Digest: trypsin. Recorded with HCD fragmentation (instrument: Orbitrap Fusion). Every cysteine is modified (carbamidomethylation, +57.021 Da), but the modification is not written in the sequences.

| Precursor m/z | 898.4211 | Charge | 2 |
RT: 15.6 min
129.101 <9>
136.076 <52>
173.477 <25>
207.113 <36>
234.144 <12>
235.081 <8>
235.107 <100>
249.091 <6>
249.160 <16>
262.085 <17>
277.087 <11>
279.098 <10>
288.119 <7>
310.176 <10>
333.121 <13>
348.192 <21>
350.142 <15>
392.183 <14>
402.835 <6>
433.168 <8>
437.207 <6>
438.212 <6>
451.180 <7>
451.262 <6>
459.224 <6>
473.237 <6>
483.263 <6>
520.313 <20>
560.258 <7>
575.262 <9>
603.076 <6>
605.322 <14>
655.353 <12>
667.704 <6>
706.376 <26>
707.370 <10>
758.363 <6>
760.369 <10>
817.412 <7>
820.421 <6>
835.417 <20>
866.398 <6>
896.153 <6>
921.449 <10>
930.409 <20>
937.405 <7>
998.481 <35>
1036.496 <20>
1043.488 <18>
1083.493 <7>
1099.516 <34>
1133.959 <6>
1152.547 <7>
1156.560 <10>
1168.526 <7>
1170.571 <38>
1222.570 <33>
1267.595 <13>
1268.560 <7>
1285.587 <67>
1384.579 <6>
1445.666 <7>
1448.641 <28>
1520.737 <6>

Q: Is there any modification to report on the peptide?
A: Yes, specifically a diglycine remnant of ubiquitin on K11.

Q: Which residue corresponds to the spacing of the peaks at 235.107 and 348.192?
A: The spacing comes out at 113.085. That corresponds to leucine or isoleucine (L/I), residue mass 113.084.

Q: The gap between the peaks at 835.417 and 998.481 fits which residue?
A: For a gap of 163.064, the match is tyrosine (Y), with residue mass 163.063.

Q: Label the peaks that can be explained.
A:
m/z 234.14: y2
m/z 605.32: y4
m/z 706.38: y5
m/z 835.42: y6
m/z 998.48: y7
m/z 1099.52: y8
m/z 1170.57: y9
m/z 1285.59: y10
m/z 1448.64: y11
m/z 235.11: b2
m/z 348.19: b3
m/z 129.10: y1-H2O
m/z 817.41: y6-H2O
m/z 1152.55: y9-H2O
m/z 1267.60: y10-H2O
m/z 1268.56: y10-NH3
m/z 207.11: a2
m/z 279.10: internal YD
m/z 288.12: internal DAT
m/z 392.18: internal LYD
m/z 451.18: internal YDAT
m/z 473.24: internal ETK[+114.0429]
m/z 136.08: immonium Y

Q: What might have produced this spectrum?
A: YALYDATYETK[+114.0429]ESK
Assignment confidence: confident

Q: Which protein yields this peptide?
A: Cofilin-1 (Cfl1, P18760), residues 82 to 95; number of other genes with the same peptide: 1.